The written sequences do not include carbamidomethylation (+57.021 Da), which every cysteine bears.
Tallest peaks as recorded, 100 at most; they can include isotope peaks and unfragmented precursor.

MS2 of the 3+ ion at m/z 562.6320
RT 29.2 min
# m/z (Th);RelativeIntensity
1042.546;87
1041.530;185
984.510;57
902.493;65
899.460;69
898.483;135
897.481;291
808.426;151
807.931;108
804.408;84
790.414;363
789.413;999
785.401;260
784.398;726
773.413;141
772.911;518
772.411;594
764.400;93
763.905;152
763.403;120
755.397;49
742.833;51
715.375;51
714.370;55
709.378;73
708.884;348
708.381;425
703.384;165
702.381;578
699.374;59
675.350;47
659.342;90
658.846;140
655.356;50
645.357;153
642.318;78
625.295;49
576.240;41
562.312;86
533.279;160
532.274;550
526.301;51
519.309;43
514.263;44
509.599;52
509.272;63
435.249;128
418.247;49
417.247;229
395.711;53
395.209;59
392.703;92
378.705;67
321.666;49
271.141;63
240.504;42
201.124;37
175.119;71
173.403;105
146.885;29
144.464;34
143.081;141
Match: AAQVREEISGLDLER
Match confidence: confident, 99%
Modified residues: none | Molecular formula: C70H120N22O26 | Calculated monoisotopic mass: 1684.8744 Da | Precursor mass error: -0.1 ppm | Share of listed intensity explained: 85% | Cleavages seen: 12 of 14 | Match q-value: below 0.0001 | Protein: Cell wall synthesis protein Wag31 (FEAC_18950, A0A0D8FTG4) | Precursor neutral mass: 1684.874 Da | Residues whose order the peaks leave open: R5-E6, L13-E14
Ions assigned: 175.119 -> y1 | 417.247 -> y3 | 532.274 -> y4 | 645.357 -> y5 | 702.381 -> y6 | 789.413 -> y7 | 395.209 -> y7++ | 902.493 -> y8 | 658.846 -> y11++ | 708.381 -> y12++ | 772.411 -> y13++ | 807.931 -> y14++ | 143.081 -> b2 | 271.141 -> b3 | 655.356 -> b6 | 784.398 -> b7 | 392.703 -> b7++ | 897.481 -> b8 | 984.510 -> b9 | 1041.530 -> b10 | 514.263 -> y4-H2O | 699.374 -> y12-H2O++ | 763.403 -> y13-H2O++ | 201.124 -> int(IS) | 395.711 -> y7++ M+1 | 418.247 -> y3 M+1 | 533.279 -> y4 M+1 | 659.342 -> y11++ M+1 | 703.384 -> y6 M+1 | 708.884 -> y12++ M+1 | 763.905 -> y13-H2O++ M+1 | 764.400 -> y13-H2O++ M+2 | 772.911 -> y13++ M+1 | 773.413 -> y13++ M+2 | 785.401 -> b7 M+1 | 790.414 -> y7 M+1 | 808.426 -> y14++ M+1 | 898.483 -> b8 M+1

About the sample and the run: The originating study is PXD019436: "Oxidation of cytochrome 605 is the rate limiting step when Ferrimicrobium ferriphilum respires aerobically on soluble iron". The specimen is from Ferrimicrobium acidiphilum DSM 19497. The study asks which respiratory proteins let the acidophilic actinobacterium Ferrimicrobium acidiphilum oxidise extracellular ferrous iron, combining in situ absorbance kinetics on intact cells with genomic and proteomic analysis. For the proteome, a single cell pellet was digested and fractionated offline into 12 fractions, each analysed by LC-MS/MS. The sample: strain: DSM 19497; material: cells. Enzyme used for proteolysis: trypsin. The instrument was Orbitrap Fusion, and the fragmentation method was HCD.